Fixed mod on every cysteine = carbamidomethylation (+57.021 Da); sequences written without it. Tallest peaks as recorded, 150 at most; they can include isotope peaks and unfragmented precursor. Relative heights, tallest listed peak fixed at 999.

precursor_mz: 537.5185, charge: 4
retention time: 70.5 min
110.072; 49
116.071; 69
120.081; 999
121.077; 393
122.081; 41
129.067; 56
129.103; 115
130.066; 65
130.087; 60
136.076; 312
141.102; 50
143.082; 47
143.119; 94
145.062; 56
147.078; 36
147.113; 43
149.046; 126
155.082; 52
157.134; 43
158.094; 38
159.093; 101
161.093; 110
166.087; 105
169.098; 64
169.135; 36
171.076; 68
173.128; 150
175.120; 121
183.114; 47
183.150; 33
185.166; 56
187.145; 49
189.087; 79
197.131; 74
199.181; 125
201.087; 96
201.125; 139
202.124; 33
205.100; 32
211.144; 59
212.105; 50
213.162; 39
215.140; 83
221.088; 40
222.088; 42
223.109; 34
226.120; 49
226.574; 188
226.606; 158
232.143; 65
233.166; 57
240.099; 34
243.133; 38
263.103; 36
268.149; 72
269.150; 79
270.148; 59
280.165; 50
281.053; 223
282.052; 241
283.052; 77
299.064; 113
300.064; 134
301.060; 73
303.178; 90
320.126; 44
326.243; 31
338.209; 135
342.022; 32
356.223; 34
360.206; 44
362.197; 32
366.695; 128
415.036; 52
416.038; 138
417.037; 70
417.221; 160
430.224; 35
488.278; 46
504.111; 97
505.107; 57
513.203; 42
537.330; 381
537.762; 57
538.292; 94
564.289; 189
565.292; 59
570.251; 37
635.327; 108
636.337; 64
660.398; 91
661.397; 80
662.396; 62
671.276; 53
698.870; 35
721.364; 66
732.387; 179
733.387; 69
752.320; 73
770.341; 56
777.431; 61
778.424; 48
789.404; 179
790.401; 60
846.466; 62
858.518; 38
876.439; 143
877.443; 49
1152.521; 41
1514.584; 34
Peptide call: TSYGFDVLLSSTSGPAFNAGR
Est. probability: 0.99
PTMs: none
Molecular formula: C95H143N25O32
Calculated monoisotopic mass: 2146.0331 Da
Bonds covered: 12 of 20
Observed mass: 2146.045 Da
Fragment annotation: 120.081 -> immonium F | 136.076 -> immonium Y | 564.289 -> y5 | 789.404 -> y8 | 732.387 -> y7 | 417.221 -> y4 | 876.439 -> y9 | 366.695 -> y7 2+ | 175.120 -> y1 | 161.093 -> a2 | 635.327 -> y6 | 303.178 -> y3 | 189.087 -> b2 | 752.320 -> b7-H2O | 733.387 -> y7 isotope | 171.076 -> b2-H2O | 232.143 -> y2 | 790.401 -> y8 isotope | 565.292 -> y5 isotope | 770.341 -> b7 | 671.276 -> b6 | 877.443 -> y9 isotope | 226.120 -> internal-GPA | 320.126 -> internal-GFD | 158.094 -> y1-NH3 | 326.243 -> internal-VLL

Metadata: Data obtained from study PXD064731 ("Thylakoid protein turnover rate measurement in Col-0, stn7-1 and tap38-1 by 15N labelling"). The sample derives from Arabidopsis thaliana. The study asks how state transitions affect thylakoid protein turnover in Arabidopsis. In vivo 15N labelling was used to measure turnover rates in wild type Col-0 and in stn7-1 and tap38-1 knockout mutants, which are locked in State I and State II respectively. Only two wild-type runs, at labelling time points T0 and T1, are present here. Experimental condition: strain: Col-0; genotype: wild type; treatment: 15N metabolic labelling. Digestion protease: trypsin. Fragmentation was carried out by HCD, with Orbitrap Exploris 240 as the instrument.